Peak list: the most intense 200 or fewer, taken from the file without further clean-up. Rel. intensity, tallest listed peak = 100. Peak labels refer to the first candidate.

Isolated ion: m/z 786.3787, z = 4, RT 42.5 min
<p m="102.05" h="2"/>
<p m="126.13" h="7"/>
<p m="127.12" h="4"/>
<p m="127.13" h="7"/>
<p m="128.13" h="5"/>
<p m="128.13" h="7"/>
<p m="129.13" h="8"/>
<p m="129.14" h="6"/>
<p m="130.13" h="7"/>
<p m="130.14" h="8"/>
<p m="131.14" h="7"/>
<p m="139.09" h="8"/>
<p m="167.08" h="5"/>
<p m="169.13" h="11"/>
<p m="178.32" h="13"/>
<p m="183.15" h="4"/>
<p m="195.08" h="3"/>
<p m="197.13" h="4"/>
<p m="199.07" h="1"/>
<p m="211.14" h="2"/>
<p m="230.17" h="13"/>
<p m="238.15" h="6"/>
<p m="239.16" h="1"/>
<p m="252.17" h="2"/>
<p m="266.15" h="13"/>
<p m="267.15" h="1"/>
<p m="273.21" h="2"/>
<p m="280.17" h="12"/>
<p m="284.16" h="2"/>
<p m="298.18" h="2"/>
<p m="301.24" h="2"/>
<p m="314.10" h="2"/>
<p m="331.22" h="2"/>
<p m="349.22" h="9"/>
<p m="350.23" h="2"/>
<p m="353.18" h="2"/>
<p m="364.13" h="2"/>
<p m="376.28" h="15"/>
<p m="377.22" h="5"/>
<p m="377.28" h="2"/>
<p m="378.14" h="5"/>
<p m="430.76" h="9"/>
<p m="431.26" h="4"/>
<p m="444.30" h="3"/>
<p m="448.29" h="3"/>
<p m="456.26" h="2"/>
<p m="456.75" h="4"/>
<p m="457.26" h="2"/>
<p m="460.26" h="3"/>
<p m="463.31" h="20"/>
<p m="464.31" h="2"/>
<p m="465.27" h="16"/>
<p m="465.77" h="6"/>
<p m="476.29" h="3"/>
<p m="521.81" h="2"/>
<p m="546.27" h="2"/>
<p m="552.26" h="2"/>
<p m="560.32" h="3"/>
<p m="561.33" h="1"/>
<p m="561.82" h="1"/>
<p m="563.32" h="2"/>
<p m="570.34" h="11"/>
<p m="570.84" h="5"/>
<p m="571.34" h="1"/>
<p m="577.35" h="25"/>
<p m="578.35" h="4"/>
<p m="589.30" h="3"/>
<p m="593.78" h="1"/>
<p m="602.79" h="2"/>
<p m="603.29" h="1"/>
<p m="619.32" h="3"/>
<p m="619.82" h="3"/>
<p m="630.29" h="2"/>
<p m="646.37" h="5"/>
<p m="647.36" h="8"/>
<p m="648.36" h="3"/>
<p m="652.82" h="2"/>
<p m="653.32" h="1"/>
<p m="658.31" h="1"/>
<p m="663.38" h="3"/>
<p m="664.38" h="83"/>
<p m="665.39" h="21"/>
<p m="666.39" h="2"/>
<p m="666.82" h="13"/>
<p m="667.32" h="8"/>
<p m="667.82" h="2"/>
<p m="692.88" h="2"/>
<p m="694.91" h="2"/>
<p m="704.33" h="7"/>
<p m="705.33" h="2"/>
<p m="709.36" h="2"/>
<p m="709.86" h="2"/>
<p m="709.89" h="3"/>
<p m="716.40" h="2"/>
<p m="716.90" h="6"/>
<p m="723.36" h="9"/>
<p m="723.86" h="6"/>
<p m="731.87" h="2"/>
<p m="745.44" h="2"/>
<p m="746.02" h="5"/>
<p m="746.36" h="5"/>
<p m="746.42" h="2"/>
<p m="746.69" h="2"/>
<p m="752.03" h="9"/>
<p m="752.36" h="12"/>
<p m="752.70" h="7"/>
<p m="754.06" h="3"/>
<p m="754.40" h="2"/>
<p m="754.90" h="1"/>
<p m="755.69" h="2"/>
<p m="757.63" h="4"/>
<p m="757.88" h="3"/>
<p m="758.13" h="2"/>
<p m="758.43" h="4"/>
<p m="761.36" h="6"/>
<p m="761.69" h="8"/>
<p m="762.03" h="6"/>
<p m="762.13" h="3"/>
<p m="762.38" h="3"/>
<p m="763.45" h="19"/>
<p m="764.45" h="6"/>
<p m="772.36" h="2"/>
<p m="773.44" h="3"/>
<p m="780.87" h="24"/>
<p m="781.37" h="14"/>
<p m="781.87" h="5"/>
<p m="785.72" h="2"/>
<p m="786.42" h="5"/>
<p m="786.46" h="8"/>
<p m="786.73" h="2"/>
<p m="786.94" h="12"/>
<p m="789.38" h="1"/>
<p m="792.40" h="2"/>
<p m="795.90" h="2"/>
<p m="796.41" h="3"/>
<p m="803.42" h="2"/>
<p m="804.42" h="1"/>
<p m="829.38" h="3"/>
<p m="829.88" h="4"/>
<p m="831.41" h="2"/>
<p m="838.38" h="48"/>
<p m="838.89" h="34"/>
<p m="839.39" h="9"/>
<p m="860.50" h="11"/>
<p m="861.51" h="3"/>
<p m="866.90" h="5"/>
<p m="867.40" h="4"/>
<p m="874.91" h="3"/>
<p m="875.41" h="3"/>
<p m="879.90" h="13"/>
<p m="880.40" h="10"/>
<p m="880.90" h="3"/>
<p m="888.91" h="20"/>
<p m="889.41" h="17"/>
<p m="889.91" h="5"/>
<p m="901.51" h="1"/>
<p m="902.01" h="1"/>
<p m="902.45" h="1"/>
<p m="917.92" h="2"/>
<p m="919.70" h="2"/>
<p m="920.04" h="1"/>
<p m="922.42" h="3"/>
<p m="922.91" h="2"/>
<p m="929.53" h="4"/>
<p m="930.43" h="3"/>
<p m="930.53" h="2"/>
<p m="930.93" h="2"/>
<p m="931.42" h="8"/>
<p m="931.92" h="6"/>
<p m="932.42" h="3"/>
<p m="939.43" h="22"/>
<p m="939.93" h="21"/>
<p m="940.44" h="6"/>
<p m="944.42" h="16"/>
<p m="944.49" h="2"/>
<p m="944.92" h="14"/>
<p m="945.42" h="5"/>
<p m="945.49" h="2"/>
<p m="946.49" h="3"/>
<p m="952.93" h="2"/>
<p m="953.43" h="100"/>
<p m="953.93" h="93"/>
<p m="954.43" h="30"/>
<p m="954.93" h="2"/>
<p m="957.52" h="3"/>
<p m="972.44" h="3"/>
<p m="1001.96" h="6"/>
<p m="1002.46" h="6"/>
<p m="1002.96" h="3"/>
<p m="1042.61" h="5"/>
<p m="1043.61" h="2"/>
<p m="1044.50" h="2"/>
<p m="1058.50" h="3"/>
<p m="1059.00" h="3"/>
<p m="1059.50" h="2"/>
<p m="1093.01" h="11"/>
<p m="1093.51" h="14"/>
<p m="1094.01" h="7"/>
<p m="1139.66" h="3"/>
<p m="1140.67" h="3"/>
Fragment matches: E immonium 102.05 | tag reporter 126.13 | tag reporter 127.12 | tag reporter 127.13 | tag reporter 128.13 | tag reporter 128.13 | tag reporter 129.13 | tag reporter 129.14 | tag reporter 130.13 | tag reporter 130.14 | tag reporter 131.14 | int. PV-CO 169.13 | int. PL-CO 183.15 | int. PV 197.13 | int. PL 211.14 | whole tag 230.17 | int. PVS-H2O 266.15 | int. PVS-H2O+i 267.15 | int. PVS 284.16 | b1 331.22 | int. S(+79.97)PV 364.13 | y1 376.28 | y1+i 377.28 | int. PLS(+79.97) 378.14 | y6²⁺ 430.76 | y6²⁺+i 431.26 | b2 460.26 | y2 463.31 | y2+i 464.31 | y7-H3PO4²⁺ 465.27 | y7-H3PO4²⁺+i 465.77 | y8-H3PO4²⁺ 521.81 | b7²⁺ 552.26 | y3-NH3 560.32 | y3-NH3+i 561.33 | y9-H3PO4²⁺ 570.34 | y9-H3PO4²⁺+i 570.84 | y9-H3PO4²⁺+2i 571.34 | y3 577.35 | y3+i 578.35 | b3 589.30 | b8-H2O²⁺ 593.78 | b8²⁺ 602.79 | b8²⁺+i 603.29 | y9²⁺ 619.32 | y9²⁺+i 619.82 | y4-H2O 646.37 | y4-NH3 647.36 | y4-NH3+i 648.36 | b9-NH3²⁺ 658.31 | y4 664.38 | y4+i 665.39 | y4+2i 666.39 | b9²⁺ 666.82 | b9²⁺+i 667.32 | b9²⁺+2i 667.82 | b4 704.33 | b4+i 705.33 | b10²⁺ 723.36 | b10²⁺+i 723.86 | y5-H2O 745.44 | y5-NH3 746.42 | y5 763.45 | y5+i 764.45 | b11-NH3²⁺ 772.36 | b11²⁺ 780.87 | b11²⁺+i 781.37 | b11²⁺+2i 781.87 | b12-H2O²⁺ 829.38 | b12-NH3²⁺ 829.88 | b12²⁺ 838.38 | b12²⁺+i 838.89 | b12²⁺+2i 839.39 | y6 860.50 | y6+i 861.51 | b13-H2O²⁺ 879.90 | b13-H2O²⁺+i 880.40 | b13-H2O²⁺+2i 880.90 | b13²⁺ 888.91 | b13²⁺+i 889.41 | b13²⁺+2i 889.91 | y7-H3PO4 929.53 | y7-H3PO4+i 930.53 | b14-H2O²⁺ 944.42 | b14-H2O²⁺+i 944.92 | b14-H2O²⁺+2i 945.42 | b14²⁺ 953.43 | b14²⁺+i 953.93 | b14²⁺+2i 954.43 | b14²⁺+3i 954.93 | b6-NH3 972.44 | b15²⁺ 1001.96 | b15²⁺+i 1002.46 | b15²⁺+2i 1002.96 | y8-H3PO4 1042.61 | y8-H3PO4+i 1043.61 | b16²⁺ 1058.50 | b16²⁺+i 1059.00 | b16²⁺+2i 1059.50 | b17-H3PO4²⁺ 1093.01 | b17-H3PO4²⁺+i 1093.51 | b17-H3PO4²⁺+2i 1094.01 | y9-H3PO4 1139.66 | y9-H3PO4+i 1140.67
Possible sequences:
#1 (+229.16)-TEEDRENTQIDDTEPLS(+79.97)PVSNSK(+229.16) (99%)
Modified residues: a TMT 6/10/11-plex tag on the N-terminus, phosphorylation on S17 and a TMT 6/10/11-plex tag on K23
Calculated mass: 3141.4757 Da
Bond coverage: 20 of 22
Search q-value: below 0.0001

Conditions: Derived from Mus musculus. Proteolysis was carried out with trypsin. Instrument of acquisition: Orbitrap Fusion Lumos.